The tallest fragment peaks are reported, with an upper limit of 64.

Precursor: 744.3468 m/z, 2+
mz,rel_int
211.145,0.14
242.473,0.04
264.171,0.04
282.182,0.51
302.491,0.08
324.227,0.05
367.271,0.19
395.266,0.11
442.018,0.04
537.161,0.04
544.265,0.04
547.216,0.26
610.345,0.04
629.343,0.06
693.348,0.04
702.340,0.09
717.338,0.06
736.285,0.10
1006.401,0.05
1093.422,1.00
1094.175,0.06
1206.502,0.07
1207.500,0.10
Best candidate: APLIPMEHC(+119.00)TTR
Estimated probability: 35%
Observed mass: 1486.679 Da
Marked peaks:
- 211.15: int PL
- 264.17: b3-H2O
- 282.18: b3
- 324.23: int PLI
- 367.27: a4
- 395.27: b4
- 547.22: y8 2+
- 736.29: y5
- 1093.42: y8
- 1206.50: y9
- 1207.50: y9 iso1

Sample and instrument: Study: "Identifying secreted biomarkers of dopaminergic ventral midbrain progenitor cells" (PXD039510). Taxon: Homo sapiens. Sample details: method: label-free LC-MS/MS, Q Exactive HF-X. The protease here was trypsin. The data were collected using HCD fragmentation.